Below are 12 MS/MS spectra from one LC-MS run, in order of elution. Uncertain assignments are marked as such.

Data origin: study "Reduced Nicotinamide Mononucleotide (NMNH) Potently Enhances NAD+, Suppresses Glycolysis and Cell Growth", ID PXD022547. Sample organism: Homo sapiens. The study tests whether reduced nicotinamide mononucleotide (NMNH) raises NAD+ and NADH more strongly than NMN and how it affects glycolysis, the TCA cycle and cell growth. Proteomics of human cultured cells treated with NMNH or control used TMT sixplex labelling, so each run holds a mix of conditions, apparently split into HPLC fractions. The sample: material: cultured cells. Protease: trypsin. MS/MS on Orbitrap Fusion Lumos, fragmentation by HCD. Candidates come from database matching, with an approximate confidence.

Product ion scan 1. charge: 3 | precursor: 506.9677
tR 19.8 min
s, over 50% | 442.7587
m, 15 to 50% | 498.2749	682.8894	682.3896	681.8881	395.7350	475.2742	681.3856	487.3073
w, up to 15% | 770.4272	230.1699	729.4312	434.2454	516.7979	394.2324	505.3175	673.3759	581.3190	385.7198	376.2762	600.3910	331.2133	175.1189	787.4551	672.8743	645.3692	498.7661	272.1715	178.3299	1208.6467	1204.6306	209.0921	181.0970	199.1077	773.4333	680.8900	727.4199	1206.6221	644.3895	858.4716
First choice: K(tmt)EIEEREK(tmt)
Confidence in the match: likely
Other contenders: (tmt)-KEIEEREK(tmt), long shot
Ion assignments under the best match:
395.7350	y4(2+)
487.3073	b2
230.1699	tag ion
729.4312	b4
516.7979	y6(2+)
505.3175	y2
581.3190	y7(2+)
376.2762	y1
600.3910	b3
331.2133	y3(2+)
773.4333	y4-17
644.3895	y3-17
858.4716	b5

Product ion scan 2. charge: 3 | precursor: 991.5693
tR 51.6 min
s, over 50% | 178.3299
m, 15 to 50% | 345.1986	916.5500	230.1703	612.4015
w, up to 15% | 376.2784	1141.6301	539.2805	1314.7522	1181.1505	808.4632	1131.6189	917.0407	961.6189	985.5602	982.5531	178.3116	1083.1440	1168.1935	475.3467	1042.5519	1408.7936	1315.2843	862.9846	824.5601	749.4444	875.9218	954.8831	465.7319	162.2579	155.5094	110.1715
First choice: (tmt)-N(deam)GHVGISFVPK(tmt)ETGEHLVHVK(tmt)
Confidence in the match: near certain
Elemental formula: C127[13C]12H221N32[15N]3O36
Error: +0.3 ppm
Protein match: Filamin-A (FLNA, P21333)
Ion assignments:
345.1986	b1
916.5500	y12(2+)
230.1703	tag ion
612.4015	y3
376.2784	y1
1141.6301	b9
539.2805	b3
1314.7522	y20(2+)
1181.1505	b18(2+)
808.4632	b6
1131.6189	b17(2+)
961.6189	y6
985.5602	precursor-18(3+)
1083.1440	y15(2+)
1168.1935	y17(2+)
475.3467	y2
1042.5519	b8
862.9846	b12(2+)
824.5601	y5

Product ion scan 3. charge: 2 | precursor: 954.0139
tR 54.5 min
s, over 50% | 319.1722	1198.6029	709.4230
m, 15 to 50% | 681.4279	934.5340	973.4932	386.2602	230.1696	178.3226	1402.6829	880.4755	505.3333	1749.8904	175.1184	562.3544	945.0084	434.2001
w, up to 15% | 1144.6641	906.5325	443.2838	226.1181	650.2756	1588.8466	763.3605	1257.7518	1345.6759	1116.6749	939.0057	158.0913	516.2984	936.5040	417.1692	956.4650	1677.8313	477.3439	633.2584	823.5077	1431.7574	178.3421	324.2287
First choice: FK(tmt)GFPQPILSEDGSR
Confidence in the match: near certain
Elemental formula: C84[13C]4H136N21[15N]O25
Error: -1.0 ppm
Protein match: Myoferlin (MYOF, Q9NZM1)
Ion assignments:
319.1722	y3
1198.6029	y11
709.4230	b4
681.4279	a4
934.5340	b6
973.4932	y9
230.1696	tag ion
1402.6829	y13
880.4755	y14(2+)
505.3333	b2
175.1184	y1
562.3544	b3
945.0084	precursor-18(2+)
434.2001	y4
1144.6641	b8
226.1181	internal-PQ
650.2756	y6
1588.8466	b12
763.3605	y7
1257.7518	b9
1345.6759	y12
1116.6749	a8
158.0913	y1-17
516.2984	b7(2+)
417.1692	y4-17
956.4650	y9-17
477.3439	a2
324.2287	internal-PIL

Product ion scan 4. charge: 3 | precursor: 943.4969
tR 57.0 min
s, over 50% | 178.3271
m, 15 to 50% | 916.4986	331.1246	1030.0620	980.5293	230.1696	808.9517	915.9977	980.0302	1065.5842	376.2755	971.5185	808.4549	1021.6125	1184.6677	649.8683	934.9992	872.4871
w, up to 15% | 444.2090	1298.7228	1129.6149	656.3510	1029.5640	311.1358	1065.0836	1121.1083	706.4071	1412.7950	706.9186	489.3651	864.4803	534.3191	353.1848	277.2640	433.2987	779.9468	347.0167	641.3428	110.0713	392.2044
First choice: SDQLQQAVQSQGFINYC(cam)QK(tmt)K(tmt)
Confidence in the match: near certain
Elemental formula: C117[13C]8H200N32[15N]2O38S
Error: -0.1 ppm
Protein match: Protein transport protein Sec31A (SEC31A, O94979)
Ion assignments:
916.4986	y11(2+) 13C
331.1246	b3
980.5293	y12(2+) 13C
230.1696	tag ion
808.9517	y9(2+) 13C
915.9977	y11(2+)
980.0302	y12(2+)
1065.5842	y14(2+) 13C
376.2755	y1
971.5185	y12-17(2+)
808.4549	y9(2+)
649.8683	y6(2+)
872.4871	y10(2+)
444.2090	b4
1298.7228	y6
1029.5640	y13(2+)
1065.0836	y14(2+)
706.4071	y7(2+)
779.9468	y8(2+)

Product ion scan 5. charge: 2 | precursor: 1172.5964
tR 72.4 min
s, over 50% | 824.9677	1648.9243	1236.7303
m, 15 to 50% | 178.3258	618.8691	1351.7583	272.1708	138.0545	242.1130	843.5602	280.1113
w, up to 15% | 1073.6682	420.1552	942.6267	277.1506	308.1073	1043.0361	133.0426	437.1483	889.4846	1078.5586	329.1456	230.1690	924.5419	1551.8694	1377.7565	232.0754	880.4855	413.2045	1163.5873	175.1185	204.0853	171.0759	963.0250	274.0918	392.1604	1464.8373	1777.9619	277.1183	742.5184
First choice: TSAC(cam)FEPSLDYMVTK(tmt)IPR
Confidence in the match: near certain
Elemental formula: C101[13C]4H167N24[15N]O31S2
Error: -1.0 ppm
Protein match: Carbamoyl-phosphate synthase [ammonia], mitochondrial (CPS1, P31327)
Ion assignments:
824.9677	y12(2+)
1648.9243	y12
1236.7303	y8
1351.7583	y9
272.1708	y2
242.1130	b3-18
843.5602	y5
280.1113	internal-C(cam)F-28
1073.6682	y7
420.1552	b4
942.6267	y6
308.1073	internal-C(cam)F
1043.0361	y15(2+)
133.0426	imm. C(cam)
437.1483	internal-C(cam)FE
889.4846	y13(2+)
1078.5586	y16(2+)
230.1690	tag ion
1551.8694	y11
232.0754	internal-AC(cam)
880.4855	y13-18(2+)
413.2045	internal-PSLD
1163.5873	precursor-18(2+)
175.1185	y1
171.0759	b2-18
963.0250	y14(2+)
392.1604	a4
1464.8373	y10
1777.9619	y13
277.1183	internal-FE
742.5184	y4

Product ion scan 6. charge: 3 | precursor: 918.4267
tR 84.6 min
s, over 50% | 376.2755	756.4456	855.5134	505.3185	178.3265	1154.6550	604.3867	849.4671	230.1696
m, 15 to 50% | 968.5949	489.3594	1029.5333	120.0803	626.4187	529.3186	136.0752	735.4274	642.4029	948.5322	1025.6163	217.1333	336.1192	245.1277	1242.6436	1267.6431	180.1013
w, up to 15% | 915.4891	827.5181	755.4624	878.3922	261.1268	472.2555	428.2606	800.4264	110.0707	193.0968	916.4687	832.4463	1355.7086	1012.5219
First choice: IM(ox)QSSSEVGYDAMAGDFVNMVEK(tmt)
Confidence in the match: very likely
Elemental formula: C114[13C]4H186N27[15N]O41S3
Error: -0.5 ppm
Protein match: 60 kDa heat shock protein, mitochondrial (HSPD1, P10809)
Ion assignments:
376.2755	y1
505.3185	y2
604.3867	y3
849.4671	y5
230.1696	tag ion
120.0803	imm. F
136.0752	imm. Y
735.4274	y4
948.5322	y6
336.1192	internal-GYD
878.3922	b8
261.1268	b2
832.4463	y5-17

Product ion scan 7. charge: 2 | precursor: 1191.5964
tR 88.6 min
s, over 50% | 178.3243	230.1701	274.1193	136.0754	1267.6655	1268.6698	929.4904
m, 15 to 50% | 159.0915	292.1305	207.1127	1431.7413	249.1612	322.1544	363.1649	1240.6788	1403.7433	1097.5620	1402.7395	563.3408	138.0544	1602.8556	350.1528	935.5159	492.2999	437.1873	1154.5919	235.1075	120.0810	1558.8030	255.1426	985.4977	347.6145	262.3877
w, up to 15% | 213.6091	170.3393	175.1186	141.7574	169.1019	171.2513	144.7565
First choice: SFVGLGPRDPAGIYQAQSWYLG
Confidence in the match: likely
Ion assignments:
136.0754	imm. Y
1267.6655	b13
1268.6698	b13 13C
929.4904	b9
159.0915	imm. W
207.1127	a2
363.1649	internal-YQA
1097.5620	b11
1154.5919	b12
235.1075	b2
120.0810	imm. F
1558.8030	b15

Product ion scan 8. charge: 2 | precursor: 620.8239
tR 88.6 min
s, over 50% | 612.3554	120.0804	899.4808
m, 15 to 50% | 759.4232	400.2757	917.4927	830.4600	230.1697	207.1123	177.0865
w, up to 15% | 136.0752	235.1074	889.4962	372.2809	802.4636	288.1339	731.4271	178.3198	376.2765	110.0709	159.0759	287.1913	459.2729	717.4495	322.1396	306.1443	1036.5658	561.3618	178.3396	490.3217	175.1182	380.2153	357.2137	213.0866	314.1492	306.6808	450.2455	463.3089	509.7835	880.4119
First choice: (tmt)-GLPDFASFSA
Confidence in the match: near certain
Elemental formula: C55[13C]4H86N11[15N]O17
Error: -0.5 ppm
Protein match: Peroxisomal 2,4-dienoyl-CoA reductase [(3E)-enoyl-CoA-producing] (DECR2, Q9NUI1)
Peptide ends: one end was not made by the enzyme
Ion assignments:
612.3554	b4
120.0804	imm. F
899.4808	b7-18
759.4232	b5
400.2757	b2
917.4927	b7
830.4600	b6
230.1697	tag ion
207.1123	internal-SF-28
177.0865	y2
235.1074	internal-SF
889.4962	a7
372.2809	a2
802.4636	a6
731.4271	a5
159.0759	y2-18
287.1913	b1
322.1396	internal-SFS
306.1443	y3-18
213.0866	internal-PD

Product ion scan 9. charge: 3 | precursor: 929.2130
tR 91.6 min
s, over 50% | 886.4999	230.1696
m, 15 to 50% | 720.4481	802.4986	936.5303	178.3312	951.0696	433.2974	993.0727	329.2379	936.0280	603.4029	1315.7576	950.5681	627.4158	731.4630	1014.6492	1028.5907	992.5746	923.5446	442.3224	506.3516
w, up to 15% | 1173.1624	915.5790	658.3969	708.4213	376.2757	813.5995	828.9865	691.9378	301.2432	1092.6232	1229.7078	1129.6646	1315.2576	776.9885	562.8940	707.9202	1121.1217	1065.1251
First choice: (tmt)-VISELN(deam)GK(tmt)NIEDVIAQGIGK(tmt)
Confidence in the match: very likely
Elemental formula: C115[13C]12H216N27[15N]3O38
Error: -1.2 ppm
Protein match: Large ribosomal subunit protein P2 (RPLP2, P05387)
Ion assignments:
886.4999	b6
230.1696	tag ion
802.4986	y6
936.5303	b13(2+) 13C
951.0696	y14(2+) 13C
433.2974	y2
993.0727	b14(2+) 13C
329.2379	b1
936.0280	b13(2+)
603.4029	y4
950.5681	y14(2+)
731.4630	y5
1014.6492	y8
992.5746	b14(2+)
923.5446	precursor-17(3+)
442.3224	b2
915.5790	y7
658.3969	b4
708.4213	b9(2+) 13C
376.2757	y1
828.9865	b11(2+)
301.2432	a1
1129.6646	y9
707.9202	b9(2+)

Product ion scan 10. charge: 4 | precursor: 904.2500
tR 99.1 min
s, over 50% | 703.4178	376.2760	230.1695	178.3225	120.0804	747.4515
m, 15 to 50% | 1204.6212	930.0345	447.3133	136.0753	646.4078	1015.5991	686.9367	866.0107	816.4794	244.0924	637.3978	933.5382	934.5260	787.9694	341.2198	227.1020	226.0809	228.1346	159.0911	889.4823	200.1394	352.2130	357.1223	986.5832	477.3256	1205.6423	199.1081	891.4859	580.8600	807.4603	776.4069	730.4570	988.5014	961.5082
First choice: (tmt)-IK(tmt)LMSELVSN(deam)GVQIYQFPTDDDTIAK(tmt)
Confidence in the match: very likely
Elemental formula: C154[13C]12H268N33[15N]3O50S
Error: +3.9 ppm
Protein match: Septin-10 (SEPTIN10, Q9P0V9)
Ion assignments:
376.2760	y1
230.1695	tag ion
120.0804	imm. F
1204.6212	y9
930.0345	b13(2+)
447.3133	y2
136.0753	imm. Y
686.9367	b8(2+)
866.0107	b12(2+)
816.4794	b11(2+)
637.3978	b7(2+)
787.9694	b10(2+)
341.2198	internal-VQI
228.1346	internal-VQ
200.1394	internal-VQ-28
986.5832	b14(2+)
199.1081	internal-PT
891.4859	y6
580.8600	b6(2+)
807.4603	b11-18(2+)
730.4570	b9(2+)
988.5014	y7-18

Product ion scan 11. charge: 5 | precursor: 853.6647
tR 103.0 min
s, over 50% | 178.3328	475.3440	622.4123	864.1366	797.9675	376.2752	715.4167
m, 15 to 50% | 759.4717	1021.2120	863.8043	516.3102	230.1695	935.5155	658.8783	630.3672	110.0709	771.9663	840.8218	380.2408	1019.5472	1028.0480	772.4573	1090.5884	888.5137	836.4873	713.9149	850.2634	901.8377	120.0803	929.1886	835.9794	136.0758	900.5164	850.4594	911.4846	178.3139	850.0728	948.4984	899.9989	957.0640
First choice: (tmt)-K(tmt)TVEDLDGLIQQIYRDQDLTQEIAMEHFVK(tmt) at M+1
Confidence in the match: very likely
Elemental formula: C181[13C]12H311N44[15N]3O58S
Protein match: A-kinase anchor protein 8-like (AKAP8L, Q9ULX6)
Ion assignments:
475.3440	y2
622.4123	y3
864.1366	b18(3+) 13C
376.2752	y1
715.4167	b9(2+)
759.4717	y4
863.8043	b18(3+)
516.3102	b5(2+)
230.1695	tag ion
658.8783	b8(2+)
630.3672	b7(2+)
110.0709	imm. H
771.9663	b10(2+)
380.2408	y4(2+)
1019.5472	y6
1090.5884	y7
888.5137	y5
836.4873	b11(2+) 13C
120.0803	imm. F
835.9794	b11(2+)
136.0758	imm. Y
850.0728	precursor-17(5+)

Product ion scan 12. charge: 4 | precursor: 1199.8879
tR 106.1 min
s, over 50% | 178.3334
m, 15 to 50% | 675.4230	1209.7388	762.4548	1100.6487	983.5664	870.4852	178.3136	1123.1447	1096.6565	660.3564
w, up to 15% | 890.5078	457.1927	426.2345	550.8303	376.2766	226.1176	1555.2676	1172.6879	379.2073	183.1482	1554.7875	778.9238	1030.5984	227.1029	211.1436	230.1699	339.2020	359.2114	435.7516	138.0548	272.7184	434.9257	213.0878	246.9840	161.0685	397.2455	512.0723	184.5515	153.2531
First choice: (tmt)-EGPFPLILLPQFGGYWIEGTNHEITSIPETEPLQSPTTK(tmt) at M+1
Confidence in the match: very likely
Elemental formula: C217[13C]8H342N48[15N]2O65
Protein match: Rap1 GTPase-activating protein 1 (RAP1GAP, P47736)
Ion assignments:
675.4230	y4
1209.7388	b9
762.4548	y5
1100.6487	y8
983.5664	b7
870.4852	b6
1096.6565	b8
660.3564	b4
890.5078	y6
457.1927	internal-PETE
426.2345	internal-PLQS
550.8303	y8(2+)
376.2766	y1
226.1176	internal-PQ
1555.2676	b26-17(2+)
183.1482	internal-PL-28
1554.7875	b26-18(2+)
778.9238	y12(2+)
227.1029	internal-PE
211.1436	internal-PL
230.1699	tag ion
339.2020	internal-LPQ
359.2114	b1